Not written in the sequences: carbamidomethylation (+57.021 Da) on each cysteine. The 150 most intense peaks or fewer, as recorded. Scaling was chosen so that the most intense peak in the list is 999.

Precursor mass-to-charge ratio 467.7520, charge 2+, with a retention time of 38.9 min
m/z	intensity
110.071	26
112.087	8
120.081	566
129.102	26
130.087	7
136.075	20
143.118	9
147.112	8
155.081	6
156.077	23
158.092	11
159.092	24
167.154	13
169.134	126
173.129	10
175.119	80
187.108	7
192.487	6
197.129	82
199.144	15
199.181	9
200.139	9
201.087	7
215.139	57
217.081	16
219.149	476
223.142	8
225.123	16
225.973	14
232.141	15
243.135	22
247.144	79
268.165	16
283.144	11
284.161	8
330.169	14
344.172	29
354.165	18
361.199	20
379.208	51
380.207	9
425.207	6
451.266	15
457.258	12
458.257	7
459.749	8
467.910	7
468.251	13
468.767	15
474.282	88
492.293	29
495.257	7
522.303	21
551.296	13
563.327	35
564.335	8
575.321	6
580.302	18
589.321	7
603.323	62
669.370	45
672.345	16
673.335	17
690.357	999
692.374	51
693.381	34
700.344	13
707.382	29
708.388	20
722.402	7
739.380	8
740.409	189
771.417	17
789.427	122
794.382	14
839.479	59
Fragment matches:
imm R-17 112.087
imm F 120.081
y1-17 158.092
y1 175.119
a2 215.139
b2-18 225.123
y2 232.141
b2 243.135
b3-18 354.165
y3 379.208
b4-18 425.207
y4 492.293
y5 563.327
y5 iso1 564.335
y6 692.374
y6 iso1 693.381
Candidate sequences:
  ELEAIFGR: 0.99
Precursor error: -2.7 ppm
Bonds covered: 6 of 7
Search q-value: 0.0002
Precursor neutral mass: 933.489 Da
Another precursor seems to contribute: FVSELWR, charge 2, m/z 468.75; its peaks: b2 247.144, y2 361.199, y3 474.282, y4 603.323, y5 690.357, y6 789.427

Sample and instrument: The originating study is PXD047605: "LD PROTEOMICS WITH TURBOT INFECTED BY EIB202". Species of origin: Scophthalmus maximus. Conditions of this sample: material: liver lipid droplets; time: 48 hours post-injection; treatment: PBS injection (control). The proteins underwent trypsin digestion. MS2 spectra: HCD, acquired on Q Exactive HF.